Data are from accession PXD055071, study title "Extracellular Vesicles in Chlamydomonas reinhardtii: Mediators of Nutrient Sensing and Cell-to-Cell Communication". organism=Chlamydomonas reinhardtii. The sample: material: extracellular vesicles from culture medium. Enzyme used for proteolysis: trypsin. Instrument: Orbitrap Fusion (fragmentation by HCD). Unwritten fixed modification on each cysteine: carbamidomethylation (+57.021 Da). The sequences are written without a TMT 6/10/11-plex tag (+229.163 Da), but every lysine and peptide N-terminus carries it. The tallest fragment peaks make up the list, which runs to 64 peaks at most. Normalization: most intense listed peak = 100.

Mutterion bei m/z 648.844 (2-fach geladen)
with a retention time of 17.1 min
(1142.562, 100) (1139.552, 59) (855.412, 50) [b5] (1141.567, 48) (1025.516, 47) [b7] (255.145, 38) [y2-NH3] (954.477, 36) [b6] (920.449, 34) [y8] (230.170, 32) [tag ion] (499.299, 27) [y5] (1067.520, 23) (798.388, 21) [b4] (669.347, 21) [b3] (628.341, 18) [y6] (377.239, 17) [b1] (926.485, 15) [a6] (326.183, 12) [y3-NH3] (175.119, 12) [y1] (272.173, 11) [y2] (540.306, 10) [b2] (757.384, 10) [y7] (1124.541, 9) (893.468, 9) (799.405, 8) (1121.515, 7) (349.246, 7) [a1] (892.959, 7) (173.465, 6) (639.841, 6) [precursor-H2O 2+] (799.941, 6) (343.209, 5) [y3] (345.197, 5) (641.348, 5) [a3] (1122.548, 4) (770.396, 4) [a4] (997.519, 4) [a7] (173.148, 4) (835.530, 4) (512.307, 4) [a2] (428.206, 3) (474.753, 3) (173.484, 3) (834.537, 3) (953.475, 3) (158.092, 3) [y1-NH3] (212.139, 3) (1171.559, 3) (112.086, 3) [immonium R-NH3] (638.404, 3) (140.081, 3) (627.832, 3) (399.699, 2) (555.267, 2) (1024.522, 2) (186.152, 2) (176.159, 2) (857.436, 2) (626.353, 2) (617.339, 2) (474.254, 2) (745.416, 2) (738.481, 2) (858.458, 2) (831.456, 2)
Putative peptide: FYEEGVAPR
Certainty: 99%
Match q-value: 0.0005; From protein: Nucleolar protein 56 (CHLRE_12g525200v5, A0A2K3D4E7); Position in protein: 409-417; Protein's organism: Chlamydomonas reinhardtii